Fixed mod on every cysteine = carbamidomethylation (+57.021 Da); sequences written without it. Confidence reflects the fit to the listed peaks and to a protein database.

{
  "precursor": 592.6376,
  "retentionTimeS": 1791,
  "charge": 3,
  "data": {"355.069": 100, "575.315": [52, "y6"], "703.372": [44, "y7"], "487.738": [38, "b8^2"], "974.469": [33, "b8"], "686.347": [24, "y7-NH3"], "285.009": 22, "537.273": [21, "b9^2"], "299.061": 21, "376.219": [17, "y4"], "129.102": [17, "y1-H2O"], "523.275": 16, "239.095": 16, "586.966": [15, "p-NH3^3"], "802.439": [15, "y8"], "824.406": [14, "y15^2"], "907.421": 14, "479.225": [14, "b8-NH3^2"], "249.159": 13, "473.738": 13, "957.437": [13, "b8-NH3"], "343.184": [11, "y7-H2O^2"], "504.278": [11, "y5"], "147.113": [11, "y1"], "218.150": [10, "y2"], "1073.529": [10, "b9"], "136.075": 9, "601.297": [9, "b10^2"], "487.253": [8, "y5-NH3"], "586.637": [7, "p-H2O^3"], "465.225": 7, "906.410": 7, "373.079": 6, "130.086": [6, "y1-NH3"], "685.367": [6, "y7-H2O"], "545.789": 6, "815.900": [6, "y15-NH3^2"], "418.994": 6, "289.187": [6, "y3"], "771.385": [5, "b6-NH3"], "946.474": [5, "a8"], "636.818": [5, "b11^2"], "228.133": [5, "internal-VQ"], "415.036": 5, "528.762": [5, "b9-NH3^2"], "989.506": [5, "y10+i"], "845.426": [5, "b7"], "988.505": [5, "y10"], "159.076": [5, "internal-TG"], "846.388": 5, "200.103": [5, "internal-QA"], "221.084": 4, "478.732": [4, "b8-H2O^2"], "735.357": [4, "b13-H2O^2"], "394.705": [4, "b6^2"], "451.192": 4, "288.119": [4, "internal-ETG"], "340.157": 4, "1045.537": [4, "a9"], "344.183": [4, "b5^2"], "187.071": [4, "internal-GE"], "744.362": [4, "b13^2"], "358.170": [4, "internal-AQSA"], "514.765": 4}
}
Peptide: KSRWETGEVQAQSAAK (secure)
Modifications: none | Precursor mass error: -2.9 ppm | Matched intensity: 64% | Cleavages seen: 12 of 15 | From protein: Lymphocyte-specific protein 1 (LSP1, P33241) | Precursor neutral mass: 1774.891 Da | Order not shown by the fragments: S2-E5

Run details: Origin (species): Homo sapiens. Tandem mass spectra were obtained by HCD.